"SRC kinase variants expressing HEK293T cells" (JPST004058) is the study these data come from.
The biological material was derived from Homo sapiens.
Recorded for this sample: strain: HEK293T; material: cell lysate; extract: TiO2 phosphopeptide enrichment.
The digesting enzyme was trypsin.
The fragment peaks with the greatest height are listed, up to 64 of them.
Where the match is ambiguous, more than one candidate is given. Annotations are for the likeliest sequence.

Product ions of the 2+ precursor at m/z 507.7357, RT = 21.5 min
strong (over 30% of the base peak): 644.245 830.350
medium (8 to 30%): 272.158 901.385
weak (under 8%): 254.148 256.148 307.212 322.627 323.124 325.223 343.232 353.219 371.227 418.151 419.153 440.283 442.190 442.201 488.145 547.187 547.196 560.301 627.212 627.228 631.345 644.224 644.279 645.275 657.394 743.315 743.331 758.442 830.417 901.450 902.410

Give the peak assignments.
* 418.151 = y2 +Y(ph)R
* 547.187 = y3 +E
* 644.245 = y4 +P
* 322.627 = y4^2+
* 743.315 = y5 +V
* 830.350 = y6 +S
* 901.385 = y7 +A
* 272.158 = b3 +LAS
* 371.227 = b4 +V
* 627.212 = y4-NH3
* 442.190 = y7-H2O^2+
* 254.148 = b3-H2O
* 353.219 = b4-H2O
* 343.232 = a4

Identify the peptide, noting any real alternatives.
LASVPEY(ph)R
Reliability: near certain

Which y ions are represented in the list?
y2, y3, y4, y5, y6 and y7.

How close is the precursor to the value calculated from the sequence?
m/z calculated: 507.7364. Resulting error: -1.4 ppm.

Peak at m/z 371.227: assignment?
Peak m/z 371.227 -> b4: the first 4 residues (LASV), charge 1+.

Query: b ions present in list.
b3 and b4.